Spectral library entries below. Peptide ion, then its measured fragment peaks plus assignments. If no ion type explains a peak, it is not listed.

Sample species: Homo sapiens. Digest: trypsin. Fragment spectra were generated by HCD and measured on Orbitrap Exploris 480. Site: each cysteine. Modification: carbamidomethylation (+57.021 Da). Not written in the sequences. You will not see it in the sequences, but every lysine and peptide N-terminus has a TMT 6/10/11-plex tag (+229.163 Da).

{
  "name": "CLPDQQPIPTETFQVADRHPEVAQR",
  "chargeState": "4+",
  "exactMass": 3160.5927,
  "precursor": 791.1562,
  "mz_values": [171.113,175.119,181.097,183.149,199.107,211.144,213.087,230.170,310.139,328.152,341.145,390.201,429.199,469.206,473.281,475.289,496.773,503.285,699.379,715.365,776.902,777.406,815.424,827.420,836.437,843.424,891.948,942.473,971.481,975.508,981.993,982.490,990.998,1047.536,1087.557,1096.075,1161.576],
  "intensity_values": [6,20,5,31,5,4,19,17,4,4,17,28,5,4,11,10,16,100,19,54,5,5,6,13,14,35,7,12,44,6,8,17,98,6,4,31,7],
  "ann": ["internal VA","y_1","internal PT-H2O","internal LP-CO","internal PT","internal LP","internal PD","tag ion","internal PTE-H2O","internal PTE","internal PDQ","b_1","internal PTET","internal PDQQ","y_4","a_2","y_8 2+","b_2","y_6","b_4","y_13 2+","y_13 2+ M+1","a_5","y_14 2+","y_7","b_5","y_15 2+","y_16 2+","b_6","y_8-NH3","y_17-H2O 2+","y_17-NH3 2+","y_17 2+","y_18 2+","y_19-NH3 2+","y_19 2+","y_10-NH3"]
}
Certainty: firm

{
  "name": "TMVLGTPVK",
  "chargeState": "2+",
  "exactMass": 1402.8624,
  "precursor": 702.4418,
  "mz_values": [230.170,303.224,331.215,376.275,462.261,475.344,533.336,561.326,572.397,673.448,674.415,693.428,730.475,731.441,832.485,843.562,1028.604],
  "intensity_values": [100,5,12,41,19,5,9,17,28,5,8,5,12,11,12,8,4],
  "ann": ["tag ion","a_1","b_1","y_1","b_2","y_2","a_3","b_3","y_3","y_4","b_4","prec-H2O 2+","y_5","b_5","b_6","y_6","b_8"]
}
Certainty: firm

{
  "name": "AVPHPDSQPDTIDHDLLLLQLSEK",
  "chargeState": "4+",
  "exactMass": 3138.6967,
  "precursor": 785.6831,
  "mz_values": [110.071,213.086,230.170,242.150,253.093,301.206,317.696,368.121,376.276,400.275,423.737,428.178,467.251,497.328,505.318,522.277,531.282,542.247,571.294,580.625,592.349,606.392,618.964,634.387,637.319,656.660,678.845,679.335,687.845,694.357,705.434,744.389,801.902,815.483,816.470,833.490,927.945,946.576,984.482,1041.031,1059.663,1061.556],
  "intensity_values": [32,6,18,4,8,6,9,7,25,35,13,7,5,6,14,12,11,5,5,7,48,11,100,43,7,35,4,6,5,9,31,4,20,5,11,23,14,21,6,5,10,5],
  "ann": ["H immonium","internal PD","tag ion","internal LQ","internal DH","b_1","b_4 2+","internal DHD","y_1","b_2","b_6 2+","internal PDSQ","b_7 2+","b_3","y_2","b_8-H2O 2+","b_8 2+","internal PDTID","b_9-NH3 2+","b_14 3+","y_3","a_4","b_15 3+","b_4","b_10 2+","b_16 3+","b_11-H2O 2+","b_11-NH3 2+","b_11 2+","b_17 3+","y_4","b_12 2+","b_13 2+","y_5-H2O","y_5-NH3","y_5","b_15 2+","y_6","b_16 2+","b_17 2+","y_7","b_8"]
}
Certainty: firm